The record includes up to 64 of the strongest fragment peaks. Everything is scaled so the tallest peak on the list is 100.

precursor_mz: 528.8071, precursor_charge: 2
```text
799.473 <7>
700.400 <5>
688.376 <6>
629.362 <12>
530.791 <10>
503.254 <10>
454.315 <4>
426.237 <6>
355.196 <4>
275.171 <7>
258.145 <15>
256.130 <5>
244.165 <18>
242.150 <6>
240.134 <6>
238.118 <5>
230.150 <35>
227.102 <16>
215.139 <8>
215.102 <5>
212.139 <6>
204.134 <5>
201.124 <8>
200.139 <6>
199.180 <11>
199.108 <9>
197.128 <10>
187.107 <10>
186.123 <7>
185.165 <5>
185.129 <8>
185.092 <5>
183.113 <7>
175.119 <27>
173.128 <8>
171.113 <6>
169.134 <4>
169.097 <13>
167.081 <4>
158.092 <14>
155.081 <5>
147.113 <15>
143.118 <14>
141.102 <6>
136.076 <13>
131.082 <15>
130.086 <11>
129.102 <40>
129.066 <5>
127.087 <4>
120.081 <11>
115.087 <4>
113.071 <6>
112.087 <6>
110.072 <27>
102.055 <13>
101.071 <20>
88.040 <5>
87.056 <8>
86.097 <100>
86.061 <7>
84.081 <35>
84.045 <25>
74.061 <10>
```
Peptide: [Carbamidomethyl]-TVVAPSAVAGK
Certainty: low, 60%
Alternatives: none close
Measured neutral mass: 1055.600 Da
Annotated peaks: {"74.06": "imm T", "84.08": "imm K-NH3", "129.10": "y(1)-H2O", "130.09": "y(1)-NH3", "131.08": "a(1)", "147.11": "y(1)", "186.12": "y(2)-H2O", "187.11": "y(2)-NH3", "204.13": "y(2)", "230.15": "a(2)", "240.13": "b(2)-H2O", "258.15": "b(2)", "275.17": "y(3)", "629.36": "y(7)", "700.40": "y(8)", "799.47": "y(9)"}

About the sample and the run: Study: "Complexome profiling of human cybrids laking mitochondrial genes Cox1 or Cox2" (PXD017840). The biological material was derived from Homo sapiens. Sample conditions: run type: fraction series; strain: 143B osteosarcoma-derived cybrid; genotype: lacking mitochondrial MT-CO1 (Cox1); extract: blue-native gel slice, in-gel tryptic digest; fraction: 37. Digestion enzyme: trypsin. Fragmentation by HCD; spectra measured on Q Exactive.